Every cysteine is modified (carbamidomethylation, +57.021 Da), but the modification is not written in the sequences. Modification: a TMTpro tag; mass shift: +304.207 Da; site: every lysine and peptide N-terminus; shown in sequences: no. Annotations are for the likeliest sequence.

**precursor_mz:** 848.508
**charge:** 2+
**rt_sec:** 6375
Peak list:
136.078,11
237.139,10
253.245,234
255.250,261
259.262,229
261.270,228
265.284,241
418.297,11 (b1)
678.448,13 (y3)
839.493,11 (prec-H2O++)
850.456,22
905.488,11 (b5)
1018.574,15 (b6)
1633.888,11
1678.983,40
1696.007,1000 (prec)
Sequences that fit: {"LTQEEINLK": 0.90}
Modified residues: only the fixed ones
Chemical formula: C63[13C]14H132N14[15N]4O23
Explained intensity: 45%
Bond coverage: 3 of 8
Protein match: Structural maintenance of chromosomes protein (Smc4, A0A8C2MZE3)
Residues: 563-571
Organism: Cricetulus griseus

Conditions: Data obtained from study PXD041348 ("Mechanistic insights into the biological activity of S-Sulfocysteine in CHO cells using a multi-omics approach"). The specimen is from Cricetulus griseus. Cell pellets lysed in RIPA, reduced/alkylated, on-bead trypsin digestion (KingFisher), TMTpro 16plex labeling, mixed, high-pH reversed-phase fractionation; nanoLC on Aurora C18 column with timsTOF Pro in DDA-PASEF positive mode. Digestion: trypsin. Which instrument? timsTOF Pro.